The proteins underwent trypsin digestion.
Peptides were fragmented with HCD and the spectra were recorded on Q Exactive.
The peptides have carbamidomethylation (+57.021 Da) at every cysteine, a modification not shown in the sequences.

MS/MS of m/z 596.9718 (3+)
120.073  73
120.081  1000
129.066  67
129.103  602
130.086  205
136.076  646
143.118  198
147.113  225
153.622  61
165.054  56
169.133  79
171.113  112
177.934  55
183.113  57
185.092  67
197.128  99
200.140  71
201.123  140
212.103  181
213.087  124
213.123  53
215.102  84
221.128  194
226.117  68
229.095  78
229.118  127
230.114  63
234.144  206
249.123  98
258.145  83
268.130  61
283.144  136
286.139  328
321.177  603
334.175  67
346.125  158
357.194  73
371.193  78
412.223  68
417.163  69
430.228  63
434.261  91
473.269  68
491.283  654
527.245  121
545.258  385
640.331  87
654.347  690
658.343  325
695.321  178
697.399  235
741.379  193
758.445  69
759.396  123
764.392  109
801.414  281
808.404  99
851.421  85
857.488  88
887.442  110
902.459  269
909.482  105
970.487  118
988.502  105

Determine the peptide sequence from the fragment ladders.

Charge 3+ and m/z 596.9718 put the neutral mass of the precursor at 1787.894 Da.

We read the y series from the C-terminus, starting from water plus a proton (19.018):
y1 147.113: +128.095 = K
y2 234.144: +87.031 = S
y3 321.177: +87.033 = S
y4 434.261: +113.084 = L/I
y5 491.283: +57.022 = G
y6 654.347: +163.064 = Y
y7 801.414: +147.067 = F
y8 902.459: +101.045 = T
Remaining mass between the last y ion and MH+: 886.44 = an unresolved gap

The b ions, taken from the N-terminus, build up from a proton (1.007):
b2 200.140: +199.133 = a gap consistent with A + K
b4 430.228: +230.088 = a gap consistent with E + T
b5 545.258: +115.030 = D
b6 658.343: +113.085 = L/I
b7 759.396: +101.053 = T
b8 887.442: +128.046 = Q
b9 988.502: +101.060 = T

The steps fix [gap 199.133][gap 230.088]DLTQTFYGLSSK, where a mass stands for residues that they leave open. L is written for L/I.

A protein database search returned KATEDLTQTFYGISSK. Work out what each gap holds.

199.133 Da is KA, whose residues add up to 199.132.
230.088 Da is TE, whose residues add up to 230.090.
The whole peptide comes to 1787.894 Da, against 1787.894 measured.

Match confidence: 99%
What each peak is: 120.081 imm. F, 129.103 y1-H2O, 130.086 y1-NH3, 136.076 imm. Y, 143.118 internal-GI-CO, 147.113 y1, 171.113 internal-GI, 183.113 b2-NH3, 200.140 b2, 201.123 internal-IS, 212.103 internal-TQ-H2O, 221.128 internal-TF-CO, 229.118 internal-DL, 230.114 internal-TQ, 234.144 y2, 249.123 internal-TF, 258.145 internal-GIS, 321.177 y3, 334.175 internal-YGI, 346.125 internal-TED, 371.193 b7-H2O 2+, 412.223 b4-H2O, 417.163 internal-ATED, 430.228 b4, 434.261 y4, 473.269 y5-H2O, 491.283 y5, 527.245 b5-H2O, 545.258 b5, 640.331 b6-H2O, 654.347 y6, 658.343 b6, 741.379 b7-H2O, 759.396 b7, 801.414 y7, 887.442 b8, 902.459 y8, 970.487 b9-H2O, 988.502 b9